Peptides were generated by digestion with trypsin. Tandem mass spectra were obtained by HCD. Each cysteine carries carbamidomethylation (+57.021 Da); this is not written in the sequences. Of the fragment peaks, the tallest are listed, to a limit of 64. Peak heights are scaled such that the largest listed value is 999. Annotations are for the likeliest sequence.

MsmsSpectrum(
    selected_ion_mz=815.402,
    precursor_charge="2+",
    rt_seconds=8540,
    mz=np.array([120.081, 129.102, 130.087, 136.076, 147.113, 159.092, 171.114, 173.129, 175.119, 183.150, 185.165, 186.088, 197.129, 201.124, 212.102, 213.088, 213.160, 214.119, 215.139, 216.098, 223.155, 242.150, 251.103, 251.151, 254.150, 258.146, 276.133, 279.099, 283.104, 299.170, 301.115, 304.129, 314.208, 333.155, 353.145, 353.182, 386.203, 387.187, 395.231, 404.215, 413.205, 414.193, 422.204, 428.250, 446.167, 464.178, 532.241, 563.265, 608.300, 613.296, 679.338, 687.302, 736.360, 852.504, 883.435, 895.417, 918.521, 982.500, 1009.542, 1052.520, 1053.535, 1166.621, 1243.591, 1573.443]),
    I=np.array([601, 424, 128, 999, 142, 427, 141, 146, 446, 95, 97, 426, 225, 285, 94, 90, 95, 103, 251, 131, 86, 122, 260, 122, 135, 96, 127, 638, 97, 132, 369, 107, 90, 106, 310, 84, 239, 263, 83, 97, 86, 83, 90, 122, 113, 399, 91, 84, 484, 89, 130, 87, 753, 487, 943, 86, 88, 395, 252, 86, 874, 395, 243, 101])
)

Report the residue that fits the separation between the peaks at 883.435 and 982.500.
That is a gap of 99.065, so it matches valine (V) (residue mass 99.068).

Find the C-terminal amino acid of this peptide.
K, that is, lysine.

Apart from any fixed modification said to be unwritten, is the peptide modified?
The answer is no.

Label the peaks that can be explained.
120.08 imm. F
129.10 y1-18
130.09 y1-17
136.08 imm. Y
147.11 y1
171.11 internal AV
186.09 internal GQ
242.15 internal QI
251.10 a2
258.15 y2-18
276.13 internal FQ
279.10 b2
299.17 internal GQI
301.12 internal DGQ
333.16 internal GFQ
386.20 y3-18
387.19 y3-17
404.22 y3
446.17 b4-18
464.18 b4
608.30 y5
679.34 y6
736.36 y7
883.44 y8
982.50 y9
1053.54 y10
1166.62 y11

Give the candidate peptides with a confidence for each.
YDGQIAVFGAGFQEK, probability 99%